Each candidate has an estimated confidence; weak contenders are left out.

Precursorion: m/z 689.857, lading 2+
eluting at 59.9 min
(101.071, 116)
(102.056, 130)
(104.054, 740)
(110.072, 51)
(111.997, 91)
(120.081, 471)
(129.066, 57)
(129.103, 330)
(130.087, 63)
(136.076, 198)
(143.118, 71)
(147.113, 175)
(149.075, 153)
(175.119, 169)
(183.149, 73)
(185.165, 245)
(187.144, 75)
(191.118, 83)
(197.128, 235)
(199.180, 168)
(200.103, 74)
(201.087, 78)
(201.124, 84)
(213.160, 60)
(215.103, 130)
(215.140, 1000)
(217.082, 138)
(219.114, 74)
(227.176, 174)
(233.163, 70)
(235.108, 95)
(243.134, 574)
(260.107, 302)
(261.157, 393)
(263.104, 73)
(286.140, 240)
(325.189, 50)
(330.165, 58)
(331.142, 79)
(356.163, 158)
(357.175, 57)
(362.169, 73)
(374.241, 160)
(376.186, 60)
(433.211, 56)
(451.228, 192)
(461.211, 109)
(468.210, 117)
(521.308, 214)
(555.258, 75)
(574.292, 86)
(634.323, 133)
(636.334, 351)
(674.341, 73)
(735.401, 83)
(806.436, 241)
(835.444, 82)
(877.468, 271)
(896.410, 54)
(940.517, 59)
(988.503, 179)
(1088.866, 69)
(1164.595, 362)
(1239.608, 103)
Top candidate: ELMQAAVDFLNK
Chance of being right: 99%
PTMs: none | Matched intensity: 64% | Bonds covered: 9 of 11 | Protein: Peptidase T (pepT, S5ZNZ6) | Residues: 298-309 | Neutral mass: 1377.699 Da | Order not fixed by the main ion series: E1-L2, M3-Q4
Ions assigned: imm. Q (101.071) | a1 (102.056) | imm. M (104.054) | imm. F (120.081) | y1-18 (129.103) | y1-17 (130.087) | y1 (147.113) | int QA (200.103) | int VD (215.103) | a2 (215.140) | int DF-28 (235.108) | b2 (243.134) | int MQ (260.107) | y2 (261.157) | int DF (263.104) | int AVD (286.140) | int MQA (331.142) | b3-18 (356.163) | int AAVD (357.175) | int VDF (362.169) | y3 (374.241) | int DFL (376.186) | int AVDF (433.211) | y4 (521.308) | b5-18 (555.258) | y5 (636.334) | y6 (735.401) | y7 (806.436) | y8 (877.468) | y9-17 (988.503)

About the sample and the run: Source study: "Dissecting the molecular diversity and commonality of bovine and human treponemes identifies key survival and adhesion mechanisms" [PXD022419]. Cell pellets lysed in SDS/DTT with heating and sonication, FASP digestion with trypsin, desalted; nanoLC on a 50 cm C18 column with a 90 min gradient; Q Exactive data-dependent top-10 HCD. Sample conditions: organism: Treponema pedis; material: cell pellet. Enzyme: trypsin. For these measurements the instrument was Q Exactive.